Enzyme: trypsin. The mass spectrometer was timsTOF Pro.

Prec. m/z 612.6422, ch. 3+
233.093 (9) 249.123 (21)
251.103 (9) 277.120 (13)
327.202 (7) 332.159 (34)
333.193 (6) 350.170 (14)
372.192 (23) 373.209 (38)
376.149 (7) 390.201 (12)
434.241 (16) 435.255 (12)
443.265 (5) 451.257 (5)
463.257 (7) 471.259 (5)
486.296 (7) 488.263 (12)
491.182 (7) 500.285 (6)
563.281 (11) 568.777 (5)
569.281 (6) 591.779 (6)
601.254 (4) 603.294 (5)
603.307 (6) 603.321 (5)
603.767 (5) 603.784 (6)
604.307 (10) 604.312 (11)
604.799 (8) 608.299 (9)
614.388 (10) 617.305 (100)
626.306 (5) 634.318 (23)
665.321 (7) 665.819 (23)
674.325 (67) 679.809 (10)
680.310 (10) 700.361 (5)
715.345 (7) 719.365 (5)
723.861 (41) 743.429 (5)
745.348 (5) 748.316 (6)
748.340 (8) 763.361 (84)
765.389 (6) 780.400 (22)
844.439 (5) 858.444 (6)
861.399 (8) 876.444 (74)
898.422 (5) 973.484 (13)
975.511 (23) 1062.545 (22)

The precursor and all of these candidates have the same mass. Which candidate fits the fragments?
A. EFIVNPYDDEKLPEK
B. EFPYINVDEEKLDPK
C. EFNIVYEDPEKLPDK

Final answer: A, EFIVNPYDDEKLPEK. b and y ions that find a matching peak: 15 for A, 4 for B and 5 for C.

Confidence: 0.99
Matched peaks: y10^2+ = 617.305 | y11^2+ = 674.325 | y12^2+ = 723.861 | y3 = 373.209 | b3-18 = 372.192 | y11-17^2+ = 665.819 | y13^2+ = 780.400 | a2 = 249.123 | b2 = 277.120 | y8 = 973.484 | b3 = 390.201 | y5 = 614.388 | y10-18^2+ = 608.299 | internal IVN = 327.202 | internal PYD = 376.149 | y11-18^2+ = 665.321 | y12-17^2+ = 715.345 | y4 = 486.296 | y7 = 858.444 | internal PYDDEK = 748.316 | b5 = 603.307 | y9^2+ M+1 = 569.281 | b4-18 = 471.259 | b6 = 700.361 | y9^2+ = 568.777 | y6 = 743.429